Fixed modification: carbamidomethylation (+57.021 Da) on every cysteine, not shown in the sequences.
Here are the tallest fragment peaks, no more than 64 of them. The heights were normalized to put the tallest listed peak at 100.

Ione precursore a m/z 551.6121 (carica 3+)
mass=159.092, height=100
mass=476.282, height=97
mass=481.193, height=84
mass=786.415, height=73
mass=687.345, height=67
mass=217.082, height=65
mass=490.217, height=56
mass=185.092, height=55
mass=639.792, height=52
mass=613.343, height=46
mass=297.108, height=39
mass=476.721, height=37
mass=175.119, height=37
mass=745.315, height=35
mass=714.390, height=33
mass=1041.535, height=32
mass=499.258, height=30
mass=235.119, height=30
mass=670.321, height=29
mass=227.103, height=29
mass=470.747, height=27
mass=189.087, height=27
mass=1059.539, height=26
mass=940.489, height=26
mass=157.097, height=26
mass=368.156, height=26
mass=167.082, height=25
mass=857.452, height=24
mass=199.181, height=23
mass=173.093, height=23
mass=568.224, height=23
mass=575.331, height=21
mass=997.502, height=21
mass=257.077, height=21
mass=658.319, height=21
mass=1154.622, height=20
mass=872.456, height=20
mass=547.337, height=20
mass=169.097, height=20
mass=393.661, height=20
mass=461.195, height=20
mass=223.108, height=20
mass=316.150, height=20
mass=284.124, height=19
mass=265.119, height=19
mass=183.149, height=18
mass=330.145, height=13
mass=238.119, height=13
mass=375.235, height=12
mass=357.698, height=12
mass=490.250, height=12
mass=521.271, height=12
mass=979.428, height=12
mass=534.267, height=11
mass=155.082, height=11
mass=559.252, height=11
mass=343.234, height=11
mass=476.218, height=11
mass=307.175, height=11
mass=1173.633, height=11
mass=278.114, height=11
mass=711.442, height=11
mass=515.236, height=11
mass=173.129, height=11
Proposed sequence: KPPSYNVATTLPSYD
Assignment confidence: 0.90
PTMs: none | Theoretical neutral mass: 1651.8094 Da | Backbone bonds with an ion: 6 of 14 | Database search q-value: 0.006 | Protein match: NEDD4 family-interacting protein 1 (Ndfip1, Q8R0W6) | Neutral mass: 1651.814 Da
Peak identities:
mass=159.092, height=100 <unknown>
mass=476.282, height=97 <unknown>
mass=481.193, height=84 <y4>
mass=786.415, height=73 <b7>
mass=687.345, height=67 <b6>
mass=217.082, height=65 <unknown>
mass=490.217, height=56 <unknown>
mass=185.092, height=55 <unknown>
mass=639.792, height=52 <unknown>
mass=613.343, height=46 <unknown>
mass=297.108, height=39 <y2>
mass=476.721, height=37 <unknown>
mass=175.119, height=37 <unknown>
mass=745.315, height=35 <unknown>
mass=714.390, height=33 <unknown>
mass=1041.535, height=32 <b10-H2O>
mass=499.258, height=30 <unknown>
mass=235.119, height=30 <unknown>
mass=670.321, height=29 <b6-NH3>
mass=227.103, height=29 <unknown>
mass=470.747, height=27 <b9-H2O++>
mass=189.087, height=27 <unknown>
mass=1059.539, height=26 <b10>
mass=940.489, height=26 <b9-H2O>
mass=157.097, height=26 <unknown>
mass=368.156, height=26 <unknown>
mass=167.082, height=25 <unknown>
mass=857.452, height=24 <b8>
mass=199.181, height=23 <unknown>
mass=173.093, height=23 <unknown>
mass=568.224, height=23 <unknown>
mass=575.331, height=21 <unknown>
mass=997.502, height=21 <unknown>
mass=257.077, height=21 <unknown>
mass=658.319, height=21 <internal PPSYNV>
mass=1154.622, height=20 <b11-H2O>
mass=872.456, height=20 <unknown>
mass=547.337, height=20 <unknown>
mass=169.097, height=20 <unknown>
mass=393.661, height=20 <unknown>
mass=461.195, height=20 <unknown>
mass=223.108, height=20 <unknown>
mass=316.150, height=20 <unknown>
mass=284.124, height=19 <unknown>
mass=265.119, height=19 <unknown>
mass=183.149, height=18 <unknown>
mass=330.145, height=13 <unknown>
mass=238.119, height=13 <unknown>
mass=375.235, height=12 <unknown>
mass=357.698, height=12 <unknown>
mass=490.250, height=12 <unknown>
mass=521.271, height=12 <b10-H2O++>
mass=979.428, height=12 <unknown>
mass=534.267, height=11 <unknown>
mass=155.082, height=11 <unknown>
mass=559.252, height=11 <internal PPSYN>
mass=343.234, height=11 <unknown>
mass=476.218, height=11 <unknown>
mass=307.175, height=11 <unknown>
mass=1173.633, height=11 <unknown>
mass=278.114, height=11 <unknown>
mass=711.442, height=11 <unknown>
mass=515.236, height=11 <unknown>
mass=173.129, height=11 <unknown>

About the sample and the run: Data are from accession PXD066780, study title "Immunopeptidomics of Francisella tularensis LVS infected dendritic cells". MHC-II (I-Ab) complexes were immunoprecipitated with Y-3P antibody, acid-eluted and cleaned by SCX and C18 solid-phase extraction. Bacterial pellets were lysed in SDC and digested with Lys-C/trypsin. Nano-LC C18 reversed phase with positive-mode HCD DDA on a Q Exactive. No protease was added before measurement. Instrument | Q Exactive.